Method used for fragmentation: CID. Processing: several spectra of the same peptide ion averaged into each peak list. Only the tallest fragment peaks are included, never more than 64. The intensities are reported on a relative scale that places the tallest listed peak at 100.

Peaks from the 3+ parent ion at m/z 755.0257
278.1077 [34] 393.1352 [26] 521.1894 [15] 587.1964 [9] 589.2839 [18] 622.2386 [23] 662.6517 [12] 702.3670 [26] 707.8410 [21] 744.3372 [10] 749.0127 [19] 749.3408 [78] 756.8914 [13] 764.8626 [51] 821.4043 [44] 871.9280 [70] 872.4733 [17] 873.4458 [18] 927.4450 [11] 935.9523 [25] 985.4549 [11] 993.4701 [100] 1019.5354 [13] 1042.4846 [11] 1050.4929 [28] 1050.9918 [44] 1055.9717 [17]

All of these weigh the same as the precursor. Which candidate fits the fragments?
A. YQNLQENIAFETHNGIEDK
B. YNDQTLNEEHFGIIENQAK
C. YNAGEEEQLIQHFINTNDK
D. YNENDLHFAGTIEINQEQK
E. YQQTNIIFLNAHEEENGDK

Chosen: B (YNDQTLNEEHFGIIENQAK).

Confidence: very strong, 99%
Peak identities:
| m/z | ion |
|---|---|
| 278.1077 | b2 |
| 393.1352 | b3 |
| 521.1894 | b4 |
| 589.2839 | y5 |
| 622.2386 | b5 |
| 662.6517 | y17(3+) |
| 702.3670 | y6 |
| 707.8410 | y12(2+) |
| 749.0127 | precursor-H2O(3+) |
| 749.3408 | precursor-NH3(3+) |
| 764.8626 | y13(2+) |
| 821.4043 | y14(2+) |
| 871.9280 | y15(2+) |
| 872.4733 | y8 |
| 927.4450 | y16-NH3(2+) |
| 935.9523 | y16(2+) |
| 993.4701 | y17(2+) |
| 1019.5354 | y9 |
| 1050.4929 | y18(2+) |
| 1050.9918 | y18(2+) isotope |